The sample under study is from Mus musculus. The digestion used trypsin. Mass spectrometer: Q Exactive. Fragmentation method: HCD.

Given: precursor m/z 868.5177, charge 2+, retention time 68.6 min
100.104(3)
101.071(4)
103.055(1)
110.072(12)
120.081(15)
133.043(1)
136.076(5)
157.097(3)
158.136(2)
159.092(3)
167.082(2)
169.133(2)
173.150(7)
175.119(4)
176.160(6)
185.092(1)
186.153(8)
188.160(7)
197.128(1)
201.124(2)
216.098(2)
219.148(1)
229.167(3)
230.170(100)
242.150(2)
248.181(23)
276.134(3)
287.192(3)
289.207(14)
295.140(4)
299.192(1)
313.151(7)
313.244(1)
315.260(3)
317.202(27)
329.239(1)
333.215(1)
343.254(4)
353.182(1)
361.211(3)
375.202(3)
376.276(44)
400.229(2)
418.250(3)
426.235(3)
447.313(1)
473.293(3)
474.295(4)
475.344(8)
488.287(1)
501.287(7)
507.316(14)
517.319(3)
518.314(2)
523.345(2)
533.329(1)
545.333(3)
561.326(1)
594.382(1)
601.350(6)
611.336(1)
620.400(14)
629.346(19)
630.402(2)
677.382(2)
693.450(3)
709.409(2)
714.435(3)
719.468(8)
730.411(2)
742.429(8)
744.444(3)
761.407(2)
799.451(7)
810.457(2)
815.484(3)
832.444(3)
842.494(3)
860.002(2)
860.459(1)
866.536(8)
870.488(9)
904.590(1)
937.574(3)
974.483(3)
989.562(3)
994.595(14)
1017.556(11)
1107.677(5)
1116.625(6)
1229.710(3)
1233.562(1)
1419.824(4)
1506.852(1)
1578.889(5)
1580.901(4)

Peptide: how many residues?
12 residues long.

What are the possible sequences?
1. [TMT6plex]-SPSQIGAFVLMK[TMT6plex] (confidence 99%)

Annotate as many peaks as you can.
y_1 at 376.276, y_2 at 507.316, y_3 at 620.400, y_4 at 719.468, y_5 at 866.536, y_6 at 937.574, y_7 at 994.595, y_8 at 1107.677, y_11 at 1419.824, b_1 at 317.202, b_3 at 501.287, b_4 at 629.346, b_5 at 742.429, b_6 at 799.451, b_7 at 870.488, b_8 at 1017.556, b_9 at 1116.625, b_10 at 1229.710, b_4-H2O at 611.336, a_1 at 289.207, a_3 at 473.293, a_4 at 601.350, a_5 at 714.435, a_7 at 842.494, a_8 at 989.562, p-NH3(2+) at 860.002, internal-PS-CO at 157.097, internal-PS-H2O at 167.082, internal-PS at 185.092, internal-SQ at 216.098, internal-QI at 242.150, internal-GAF at 276.134, internal-PSQ-H2O at 295.140, internal-PSQ at 313.151, internal-GAFV at 375.202, internal-PSQI at 426.235, immonium Q at 101.071, immonium F at 120.081, intact tag at 230.170

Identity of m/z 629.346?
For m/z 629.346, the assignment is b_4: the first 4 residues (SPSQ), charge 1+.

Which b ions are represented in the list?
b1, b3, b4, b5, b6, b7, b8, b9 and b10.